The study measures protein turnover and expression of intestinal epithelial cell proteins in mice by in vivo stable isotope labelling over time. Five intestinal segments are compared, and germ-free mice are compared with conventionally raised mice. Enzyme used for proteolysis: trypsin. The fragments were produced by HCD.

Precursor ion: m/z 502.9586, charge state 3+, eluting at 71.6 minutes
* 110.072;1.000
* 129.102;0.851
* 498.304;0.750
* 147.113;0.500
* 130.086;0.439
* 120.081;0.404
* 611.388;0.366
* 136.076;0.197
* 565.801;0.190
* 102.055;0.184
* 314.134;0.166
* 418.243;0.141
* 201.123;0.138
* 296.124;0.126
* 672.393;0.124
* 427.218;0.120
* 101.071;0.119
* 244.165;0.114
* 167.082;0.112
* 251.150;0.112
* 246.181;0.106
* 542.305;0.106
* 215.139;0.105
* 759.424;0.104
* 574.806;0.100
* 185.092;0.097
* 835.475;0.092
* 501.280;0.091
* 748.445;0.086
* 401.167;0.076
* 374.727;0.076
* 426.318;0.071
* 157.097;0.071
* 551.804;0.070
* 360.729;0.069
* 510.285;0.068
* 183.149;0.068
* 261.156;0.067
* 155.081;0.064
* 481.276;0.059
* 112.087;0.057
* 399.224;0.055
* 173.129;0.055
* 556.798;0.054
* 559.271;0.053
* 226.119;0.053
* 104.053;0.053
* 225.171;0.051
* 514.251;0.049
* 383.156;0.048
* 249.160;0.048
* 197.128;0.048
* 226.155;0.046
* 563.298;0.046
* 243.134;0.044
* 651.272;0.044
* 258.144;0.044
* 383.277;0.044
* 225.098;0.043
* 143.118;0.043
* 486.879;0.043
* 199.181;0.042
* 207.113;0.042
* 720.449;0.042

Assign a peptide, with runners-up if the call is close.
RLIDLHSPSEIVK
Probability: 99%
Could also be: nothing close

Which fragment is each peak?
[(147.113, "y1"), (246.181, "y2"), (672.393, "y6"), (759.424, "y7"), (383.277, "b3"), (498.304, "b4"), (611.388, "b5"), (748.445, "b6"), (374.727, "b6^2+"), (835.475, "b7"), (418.243, "b7^2+"), (510.285, "b9^2+"), (574.806, "b10^2+"), (129.102, "y1-H2O"), (130.086, "y1-NH3"), (481.276, "b4-NH3"), (501.280, "b9-H2O^2+"), (565.801, "b10-H2O^2+"), (720.449, "a6"), (157.097, "int SP-CO"), (167.082, "int SP-H2O"), (185.092, "int SP"), (215.139, "int EI-CO"), (225.098, "int HS"), (243.134, "int EI"), (251.150, "int LH"), (296.124, "int PSE-H2O"), (314.134, "int PSE"), (401.167, "int SPSE"), (427.218, "int PSEI"), (102.055, "E immonium"), (110.072, "H immonium"), (112.087, "R-NH3 immonium")]

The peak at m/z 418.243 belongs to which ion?
m/z 418.243 = b7^2+; the first 7 residues (RLIDLHS), charge 2+.

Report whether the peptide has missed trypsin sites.
Missed cleavages: 1; C-terminal to R1.

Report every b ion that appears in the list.
b3, b4, b5, b6, b7, b9 and b10.